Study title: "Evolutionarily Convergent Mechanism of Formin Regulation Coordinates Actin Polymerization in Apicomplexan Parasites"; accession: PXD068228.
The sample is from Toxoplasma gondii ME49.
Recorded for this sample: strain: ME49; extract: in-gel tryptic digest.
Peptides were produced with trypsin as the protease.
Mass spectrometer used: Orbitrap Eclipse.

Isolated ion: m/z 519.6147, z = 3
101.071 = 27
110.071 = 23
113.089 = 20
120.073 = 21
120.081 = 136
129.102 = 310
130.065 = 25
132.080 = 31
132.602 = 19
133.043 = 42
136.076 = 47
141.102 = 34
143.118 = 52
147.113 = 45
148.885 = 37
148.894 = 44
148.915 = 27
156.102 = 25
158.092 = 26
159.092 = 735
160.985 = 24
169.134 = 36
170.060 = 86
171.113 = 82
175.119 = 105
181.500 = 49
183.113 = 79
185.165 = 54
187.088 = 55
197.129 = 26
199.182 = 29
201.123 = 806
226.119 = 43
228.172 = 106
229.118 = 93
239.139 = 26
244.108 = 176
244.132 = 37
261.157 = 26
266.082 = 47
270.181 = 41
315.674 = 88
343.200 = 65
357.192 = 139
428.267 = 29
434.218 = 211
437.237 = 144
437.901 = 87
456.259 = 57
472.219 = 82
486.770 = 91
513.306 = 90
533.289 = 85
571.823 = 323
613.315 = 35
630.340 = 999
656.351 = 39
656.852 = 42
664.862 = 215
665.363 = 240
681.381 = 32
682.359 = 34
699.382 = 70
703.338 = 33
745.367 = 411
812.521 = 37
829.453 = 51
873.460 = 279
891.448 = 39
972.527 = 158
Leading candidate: DLWGIVKDPVC[Carbamidomethyl]VR
Assignment confidence: very strong, 99%
Error: +2.7 ppm | Share of listed intensity explained: 76% | Bond coverage: 10 of 12 | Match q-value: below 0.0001 | Protein match: ATP-dependent RNA helicase (TGME49_205540, S8GDR3) | Position in protein: 528-540 | Organism: Toxoplasma gondii
Marked peaks:
133.043  imm(C(cam))
143.118  int GI-CO
158.092  y1-NH3
159.092  imm(W)
169.134  int PV-CO
171.113  int GI
175.119  y1
197.129  int PV
201.123  a2
228.172  int VK
229.118  b2
244.108  int WG
270.181  int GIV
315.674  y5(2+)
343.200  int VKD
357.192  int LWG
434.218  y3
437.237  y7(2+)
456.259  int WGIV
472.219  b4
486.770  y8(2+)
533.289  y4
571.823  y10(2+)
613.315  y5-NH3
630.340  y5
656.351  y11-NH3(2+)
656.852  y11-NH3(2+) isotope
664.862  y11(2+)
665.363  y11(2+) isotope
745.367  y6
873.460  y7
972.527  y8